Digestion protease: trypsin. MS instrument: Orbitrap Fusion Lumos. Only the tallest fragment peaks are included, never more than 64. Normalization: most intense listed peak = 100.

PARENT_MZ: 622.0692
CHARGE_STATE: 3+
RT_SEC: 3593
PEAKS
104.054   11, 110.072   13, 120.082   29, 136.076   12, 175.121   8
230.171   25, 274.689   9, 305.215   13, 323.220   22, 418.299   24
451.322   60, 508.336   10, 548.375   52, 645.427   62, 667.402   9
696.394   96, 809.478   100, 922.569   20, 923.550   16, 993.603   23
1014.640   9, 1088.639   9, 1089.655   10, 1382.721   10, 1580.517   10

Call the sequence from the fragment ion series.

From precursor m/z 622.0692 and charge 3+, the neutral mass comes to 1863.186 Da.

y ladder (C-terminus first), start = water + proton (19.018):
y1 451.322: +432.304 = K(+304.21)
y2 548.375: +97.053 = P
y3 645.427: +97.052 = P
The gap from the last y ion to the whole peptide (MH+) is 1218.77, which corresponds to a gap, not read here

The b ions, taken from the N-terminus, build up from a proton (1.007):
b1 418.299: +417.292 = L/I with the terminal +304.21
b3 696.394: +278.095 = maybe D + Y, or F + M, or M + M(+15.99); order not shown
b4 809.478: +113.084 = L/I
b5 922.569: +113.091 = L/I
b6 993.603: +71.034 = A

b 993.603 plus y 645.427 differs from the neutral mass plus two protons by 226.17 = perhaps L/I + L/I

That gives [+304.2071]-L<gap 278.095>LLA<gap 226.17>PPK[+304.2071]; these steps do not settle the rest. Mass does not tell L from I, so L stands for either.

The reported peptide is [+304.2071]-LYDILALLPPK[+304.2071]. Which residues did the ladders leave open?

278.095 Da is YD, whose residues add up to 278.090.
226.17 Da is LL, whose residues add up to 226.168.
Peptide mass: 1863.173 Da (calculated).

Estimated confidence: 99%
Peak identities: 451.322 = y1 | 548.375 = y2 | 274.689 = y2(2+) | 645.427 = y3 | 323.220 = y3(2+) | 418.299 = b1 | 696.394 = b3 | 809.478 = b4 | 922.569 = b5 | 993.603 = b6 | 136.076 = imm Y | 305.215 = whole tag